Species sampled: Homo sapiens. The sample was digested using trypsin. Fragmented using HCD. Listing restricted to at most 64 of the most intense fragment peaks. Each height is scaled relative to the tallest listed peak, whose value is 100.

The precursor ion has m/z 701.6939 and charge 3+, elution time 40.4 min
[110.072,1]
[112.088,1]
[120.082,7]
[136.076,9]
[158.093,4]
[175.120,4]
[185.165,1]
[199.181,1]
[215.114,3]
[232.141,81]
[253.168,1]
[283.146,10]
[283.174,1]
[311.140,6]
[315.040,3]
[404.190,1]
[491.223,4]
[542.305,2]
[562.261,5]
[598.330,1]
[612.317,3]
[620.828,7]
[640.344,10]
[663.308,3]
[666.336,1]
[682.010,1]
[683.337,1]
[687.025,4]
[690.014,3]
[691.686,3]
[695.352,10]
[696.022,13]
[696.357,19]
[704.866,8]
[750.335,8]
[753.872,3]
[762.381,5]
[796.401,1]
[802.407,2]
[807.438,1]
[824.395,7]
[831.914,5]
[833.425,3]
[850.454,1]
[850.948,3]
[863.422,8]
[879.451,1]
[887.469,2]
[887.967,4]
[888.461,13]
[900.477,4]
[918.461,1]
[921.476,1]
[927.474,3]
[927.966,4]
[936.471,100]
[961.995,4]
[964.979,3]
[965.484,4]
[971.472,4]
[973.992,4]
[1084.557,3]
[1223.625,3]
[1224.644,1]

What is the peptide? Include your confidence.
1) YFIRDEFLRISTASGDGR 99%

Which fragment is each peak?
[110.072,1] [?]
[112.088,1] [Imm-R-NH3]
[120.082,7] [Imm-F]
[136.076,9] [Imm-Y]
[158.093,4] [y1-NH3]
[175.120,4] [y1]
[185.165,1] [?]
[199.181,1] [?]
[215.114,3] [y2-NH3]
[232.141,81] [y2]
[253.168,1] [?]
[283.146,10] [a2]
[283.174,1] [?]
[311.140,6] [b2]
[315.040,3] [?]
[404.190,1] [y4]
[491.223,4] [y5]
[542.305,2] [?]
[562.261,5] [y6]
[598.330,1] [?]
[612.317,3] [b9-NH3++]
[620.828,7] [b9++]
[640.344,10] [y12++]
[663.308,3] [y7]
[666.336,1] [?]
[682.010,1] [?]
[683.337,1] [?]
[687.025,4] [?]
[690.014,3] [?]
[691.686,3] [?]
[695.352,10] [b5]
[696.022,13] [prec-NH3+++]
[696.357,19] [y13-NH3++]
[704.866,8] [y13++]
[750.335,8] [y8]
[753.872,3] [y14-NH3++]
[762.381,5] [y14++]
[796.401,1] [a6]
[802.407,2] [?]
[807.438,1] [?]
[824.395,7] [b6]
[831.914,5] [y15-NH3++]
[833.425,3] [?]
[850.454,1] [b14++]
[850.948,3] [?]
[863.422,8] [y9]
[879.451,1] [?]
[887.469,2] [?]
[887.967,4] [y16-H2O++]
[888.461,13] [y16-NH3++]
[900.477,4] [?]
[918.461,1] [?]
[921.476,1] [?]
[927.474,3] [b16-H2O++]
[927.966,4] [b16-NH3++]
[936.471,100] [b16++]
[961.995,4] [y17-NH3++]
[964.979,3] [b17++]
[965.484,4] [b17++ iso1]
[971.472,4] [b7]
[973.992,4] [?]
[1084.557,3] [b8]
[1223.625,3] [b9-NH3]
[1224.644,1] [?]